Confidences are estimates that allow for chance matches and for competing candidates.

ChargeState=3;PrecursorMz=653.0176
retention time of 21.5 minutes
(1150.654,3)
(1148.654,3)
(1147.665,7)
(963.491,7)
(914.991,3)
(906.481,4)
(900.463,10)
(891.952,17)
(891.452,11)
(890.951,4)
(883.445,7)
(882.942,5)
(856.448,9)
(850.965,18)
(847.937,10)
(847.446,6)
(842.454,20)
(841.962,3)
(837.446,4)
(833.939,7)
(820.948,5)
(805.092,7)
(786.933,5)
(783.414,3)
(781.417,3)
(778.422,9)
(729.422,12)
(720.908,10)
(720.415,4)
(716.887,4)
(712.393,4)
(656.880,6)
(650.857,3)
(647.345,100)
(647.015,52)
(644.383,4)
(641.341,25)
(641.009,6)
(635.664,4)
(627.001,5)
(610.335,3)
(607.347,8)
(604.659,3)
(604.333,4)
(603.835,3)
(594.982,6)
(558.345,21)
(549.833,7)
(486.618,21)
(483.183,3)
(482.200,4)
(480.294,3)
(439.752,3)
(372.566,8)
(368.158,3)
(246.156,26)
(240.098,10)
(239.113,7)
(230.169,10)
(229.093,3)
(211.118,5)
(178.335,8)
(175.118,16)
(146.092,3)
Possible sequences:
1. QQQDQVDRNIK[TMT6plex]EAR (99%)
Theoretical neutral mass: 1956.0340 Da | Precursor error: -1.5 ppm | Explained intensity: 65% | Protein's organism: Homo sapiens | Observed mass: 1956.031 Da | Stretches of unproven order: Q5-D7, N9-E12
Peak labels:
- y1, 175.118
- y2, 246.156
- y6++, 480.294
- y7++, 558.345
- y10++, 729.422
- y11++, 786.933
- y12++, 850.965
- y13++, 914.991
- y13+++, 610.335
- b12++, 856.448
- y7-NH3++, 549.833
- y8-NH3++, 607.347
- y9-NH3++, 656.880
- y10-H2O++, 720.415
- y10-NH3++, 720.908
- y11-NH3++, 778.422
- y12-H2O++, 841.962
- y12-NH3++, 842.454
- y13-NH3++, 906.481
- b2-H2O, 239.113
- b2-NH3, 240.098
- b3-NH3, 368.158
- b4-H2O, 482.200
- b4-NH3, 483.183
- b11-NH3++, 783.414
- b12-H2O++, 847.446
- b12-NH3++, 847.937
- b13-NH3++, 883.445
- p-H2O+++, 647.015
- p-NH3+++, 647.345
- whole tag, 230.169

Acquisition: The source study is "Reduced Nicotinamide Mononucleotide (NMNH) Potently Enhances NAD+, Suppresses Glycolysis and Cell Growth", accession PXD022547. Organism of origin: Homo sapiens. Recorded for this sample: material: cultured cells. Cleavage enzyme: trypsin. Instrument used: Orbitrap Fusion Lumos. Fragmentation used: HCD.